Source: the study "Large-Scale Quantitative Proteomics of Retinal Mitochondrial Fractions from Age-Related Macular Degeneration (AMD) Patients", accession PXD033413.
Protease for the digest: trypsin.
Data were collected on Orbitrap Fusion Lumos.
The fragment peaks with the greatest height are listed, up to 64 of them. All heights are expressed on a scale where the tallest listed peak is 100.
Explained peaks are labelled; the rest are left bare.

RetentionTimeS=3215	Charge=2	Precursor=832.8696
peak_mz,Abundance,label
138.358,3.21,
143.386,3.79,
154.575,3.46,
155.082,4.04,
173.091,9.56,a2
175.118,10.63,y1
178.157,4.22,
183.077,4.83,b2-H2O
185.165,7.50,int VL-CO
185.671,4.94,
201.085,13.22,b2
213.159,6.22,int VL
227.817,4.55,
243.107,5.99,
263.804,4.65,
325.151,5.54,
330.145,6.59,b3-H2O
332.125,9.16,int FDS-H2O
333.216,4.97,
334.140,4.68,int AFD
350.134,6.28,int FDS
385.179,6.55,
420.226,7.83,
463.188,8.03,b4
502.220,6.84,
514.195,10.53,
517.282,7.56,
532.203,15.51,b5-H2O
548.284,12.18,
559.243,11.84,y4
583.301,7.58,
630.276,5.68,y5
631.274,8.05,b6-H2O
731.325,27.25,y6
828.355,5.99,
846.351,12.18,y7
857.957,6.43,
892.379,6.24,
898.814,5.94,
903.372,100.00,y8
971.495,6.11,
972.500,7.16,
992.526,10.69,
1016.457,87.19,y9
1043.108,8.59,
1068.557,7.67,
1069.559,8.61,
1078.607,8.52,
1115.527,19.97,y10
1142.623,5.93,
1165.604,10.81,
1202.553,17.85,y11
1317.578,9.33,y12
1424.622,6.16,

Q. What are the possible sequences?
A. EAFDSVLGDTASC[Carbamidomethyl]HR
How sure: confident
Other candidates: nothing close

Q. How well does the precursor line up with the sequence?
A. The mass error is -0.8 ppm, as the calculated m/z is 832.8703.